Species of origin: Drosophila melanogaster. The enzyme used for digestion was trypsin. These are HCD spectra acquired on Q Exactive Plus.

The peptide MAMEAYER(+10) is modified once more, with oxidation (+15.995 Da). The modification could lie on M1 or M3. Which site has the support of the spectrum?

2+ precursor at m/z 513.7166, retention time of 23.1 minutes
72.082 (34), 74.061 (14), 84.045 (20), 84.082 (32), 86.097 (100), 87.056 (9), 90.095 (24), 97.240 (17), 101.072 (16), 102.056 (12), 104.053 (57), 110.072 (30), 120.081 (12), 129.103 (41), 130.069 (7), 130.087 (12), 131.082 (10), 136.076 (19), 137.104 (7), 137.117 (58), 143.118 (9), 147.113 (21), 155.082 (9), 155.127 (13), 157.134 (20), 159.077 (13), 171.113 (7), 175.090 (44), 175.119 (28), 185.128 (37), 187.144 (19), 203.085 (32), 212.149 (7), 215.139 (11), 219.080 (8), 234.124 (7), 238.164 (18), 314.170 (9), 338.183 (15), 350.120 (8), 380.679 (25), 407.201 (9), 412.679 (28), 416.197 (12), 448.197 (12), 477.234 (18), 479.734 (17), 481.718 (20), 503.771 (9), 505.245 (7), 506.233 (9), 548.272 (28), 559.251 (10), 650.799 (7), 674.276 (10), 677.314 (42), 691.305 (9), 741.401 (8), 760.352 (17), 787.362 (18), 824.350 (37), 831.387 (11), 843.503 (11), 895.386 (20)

The location is M3: MAM(ox)EAYER(+10). Supporting ion data: b2 at 203.085, y6(2+) at 412.679 and y6 at 824.350. Fit: M3, not M1.

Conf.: 99%
Ion assignments: imm. E-H2O at 84.045, imm. E at 102.056, imm. M at 104.053, imm. Y at 136.076, a2 at 175.090, y1 at 185.128, b2 at 203.085, y2 at 314.170, b3 at 350.120, y6-CH4SO(2+) at 380.679, y6(2+) at 412.679, y7-CH4SO(2+) at 416.197, y7(2+) at 448.197, y3 at 477.234, prec-CH4SO(2+) at 481.718, y4 at 548.272, y5 at 677.314, y6-CH4SO at 760.352, y6 at 824.350, y7-CH4SO at 831.387, y7 at 895.386